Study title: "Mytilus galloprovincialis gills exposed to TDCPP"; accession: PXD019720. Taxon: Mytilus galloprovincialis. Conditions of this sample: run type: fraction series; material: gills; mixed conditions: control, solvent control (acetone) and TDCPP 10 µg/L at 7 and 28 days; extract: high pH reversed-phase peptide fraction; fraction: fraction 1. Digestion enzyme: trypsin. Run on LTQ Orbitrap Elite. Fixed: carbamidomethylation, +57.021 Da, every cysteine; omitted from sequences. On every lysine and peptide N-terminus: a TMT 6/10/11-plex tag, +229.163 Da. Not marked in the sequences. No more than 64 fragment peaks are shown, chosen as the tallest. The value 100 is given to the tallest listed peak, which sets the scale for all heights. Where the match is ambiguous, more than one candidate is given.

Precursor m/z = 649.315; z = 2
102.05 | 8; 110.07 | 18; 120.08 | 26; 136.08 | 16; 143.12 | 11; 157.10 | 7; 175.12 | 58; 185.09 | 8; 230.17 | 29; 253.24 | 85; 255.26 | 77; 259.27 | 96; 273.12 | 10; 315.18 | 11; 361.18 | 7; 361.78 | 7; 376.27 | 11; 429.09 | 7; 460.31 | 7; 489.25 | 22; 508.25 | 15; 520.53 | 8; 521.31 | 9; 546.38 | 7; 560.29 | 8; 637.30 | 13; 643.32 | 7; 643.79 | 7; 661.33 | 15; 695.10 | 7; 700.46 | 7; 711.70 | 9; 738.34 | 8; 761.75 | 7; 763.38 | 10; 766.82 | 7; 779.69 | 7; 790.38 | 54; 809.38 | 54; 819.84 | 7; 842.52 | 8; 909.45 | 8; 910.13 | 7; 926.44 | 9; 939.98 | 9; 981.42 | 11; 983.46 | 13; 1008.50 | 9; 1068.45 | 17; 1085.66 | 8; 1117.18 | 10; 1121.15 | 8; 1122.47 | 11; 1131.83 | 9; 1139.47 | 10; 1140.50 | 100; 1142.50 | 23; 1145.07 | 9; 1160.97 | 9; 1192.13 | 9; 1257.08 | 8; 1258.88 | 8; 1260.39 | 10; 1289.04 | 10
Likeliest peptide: SGDATEFADR
Confidence: very strong
Calculated mass: 1296.6149 Da; Protein: Sulfhydryl light chain (MGAL_10B068363, A0A8B6GZU4); Residues: 82-91; Taxon: Mytilus galloprovincialis; Precursor neutral mass: 1296.615 Da; Order taken from the database: G2-D3
Matched peaks: y1 175.12, y3 361.18, y4 508.25, y5 637.30, y6 738.34, y7 809.38, y9 981.42, b3 489.25, b4 560.29, b5 661.33, b6 790.38, b8 1008.50, y2-17 273.12, b5-18 643.32, Imm-E 102.05, Imm-F 120.08, cleaved tag 230.17